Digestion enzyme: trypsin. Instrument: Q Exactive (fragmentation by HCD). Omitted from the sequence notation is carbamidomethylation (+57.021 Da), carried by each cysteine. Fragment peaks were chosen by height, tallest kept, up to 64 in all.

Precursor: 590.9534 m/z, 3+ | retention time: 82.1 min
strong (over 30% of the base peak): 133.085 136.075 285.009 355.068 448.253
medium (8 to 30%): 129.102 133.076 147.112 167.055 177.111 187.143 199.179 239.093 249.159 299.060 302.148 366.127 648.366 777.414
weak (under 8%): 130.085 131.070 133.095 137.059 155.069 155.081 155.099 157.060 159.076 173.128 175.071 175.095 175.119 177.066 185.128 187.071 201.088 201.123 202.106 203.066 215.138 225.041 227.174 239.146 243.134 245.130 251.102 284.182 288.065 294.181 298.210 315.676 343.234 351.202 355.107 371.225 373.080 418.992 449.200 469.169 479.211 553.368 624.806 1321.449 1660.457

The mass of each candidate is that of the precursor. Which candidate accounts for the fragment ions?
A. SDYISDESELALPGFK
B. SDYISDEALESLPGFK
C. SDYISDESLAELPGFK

Option: B; peptide: SDYISDEALESLPGFK. The b and y ions that match come to 7 for A, 9 for B and 7 for C.

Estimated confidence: near certain, 99%
Peak identities: 147.112 (y1), 294.181 (y2), 351.202 (y3), 448.253 (y4), 648.366 (y6), 777.414 (y7), 203.066 (b2), 366.127 (b3), 479.211 (b4), 129.102 (y1-H2O), 130.085 (y1-NH3), 175.071 (a2), 302.148 (internal PGF), 136.075 (imm Y)